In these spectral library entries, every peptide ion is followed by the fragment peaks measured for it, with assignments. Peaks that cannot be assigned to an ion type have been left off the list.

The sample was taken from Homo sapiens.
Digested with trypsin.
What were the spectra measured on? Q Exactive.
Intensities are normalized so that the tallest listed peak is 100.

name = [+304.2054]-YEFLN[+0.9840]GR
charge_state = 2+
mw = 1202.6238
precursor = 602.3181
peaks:
  232.140;100 = y2
  175.119;26 = y1
  347.167;18 = y3
  158.092;16 = y1-NH3
  597.315;13 = b2
  468.273;12 = b1
  215.114;10 = y2-NH3
  136.076;9 = Imm-Y
  330.140;8 = y3-NH3
  744.383;7 = b3
  440.278;7 = a1
  112.087;6 = Imm-R-NH3
  607.318;6 = y5
  736.360;4 = y6
  716.387;4 = a3
$$$$
How sure: 99%

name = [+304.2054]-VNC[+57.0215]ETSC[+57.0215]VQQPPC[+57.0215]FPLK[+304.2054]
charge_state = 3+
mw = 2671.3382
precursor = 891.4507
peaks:
  661.454;100 = y3
  581.833;99 = y7²⁺
  404.279;81 = b1
  451.316;77 = y1
  1162.660;42 = y7
  305.210;39 = intact tag
  518.323;30 = b2
  133.043;29 = Imm-C(cam)
  807.397;28 = b4
  355.143;25 = internal-PPC[+57.0215]
  808.522;24 = y4
  101.071;21 = Imm-Q
  533.308;17 = y6²⁺
  1155.514;17 = b7
  908.437;17 = b5
  502.210;15 = internal-PPC[+57.0215]F
  1254.578;14 = b8
  995.473;14 = b6
  564.400;13 = y2
  977.463;12 = b6-H2O
  376.286;12 = a1
  678.352;12 = b3
$$$$
How sure: 99%

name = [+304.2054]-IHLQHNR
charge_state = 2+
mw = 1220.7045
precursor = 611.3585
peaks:
  110.072;100 = Imm-H
  804.422;88 = y6
  418.292;53 = b1
  175.119;51 = y1
  667.362;35 = y5
  554.280;23 = y4
  555.350;20 = b2
  289.162;17 = y2
  390.297;14 = a1
  426.222;13 = y3
  409.195;13 = y3-NH3
  787.394;13 = y6-NH3
  796.494;13 = b4
  158.092;7 = y1-NH3
  537.256;7 = y4-NH3
  527.356;7 = a2
  112.087;7 = Imm-R-NH3
  272.136;6 = y2-NH3
  650.336;5 = y5-NH3
$$$$
How sure: 99%

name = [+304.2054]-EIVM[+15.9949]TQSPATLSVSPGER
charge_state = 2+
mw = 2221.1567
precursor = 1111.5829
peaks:
  434.252;100 = b1
  547.336;46 = b2
  646.405;30 = b3
  175.119;24 = y1
  1113.588;19 = y11
  458.236;18 = y4
  1512.762;16 = y15-CH4SO
  545.268;15 = y5
  1079.585;15 = p-CH4SO²⁺
  618.409;15 = a3
  731.363;13 = y7
  1200.619;12 = y12
  519.343;12 = a2
  1429.717;10 = y14
  305.209;9 = intact tag
  729.443;9 = b4-CH4SO
  441.209;9 = y4-NH3
  406.258;8 = a1
  1724.917;7 = y17-CH4SO
  844.447;6 = y8
  1328.671;6 = y13
  958.546;5 = b6-CH4SO
  644.333;4 = y6
  158.092;4 = y1-NH3
$$$$
How sure: 99%

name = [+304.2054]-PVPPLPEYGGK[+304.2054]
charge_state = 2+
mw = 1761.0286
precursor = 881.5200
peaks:
  501.332;100 = b2
  1261.711;97 = y9
  305.210;96 = intact tag
  451.314;90 = y1
  473.337;73 = a2
  954.518;64 = y6
  136.076;52 = Imm-Y
  631.353;30 = y9²⁺
  728.422;22 = y4
  402.262;20 = b1
  565.359;19 = y3
  622.349;18 = y9-H2O²⁺
$$$$
How sure: 99%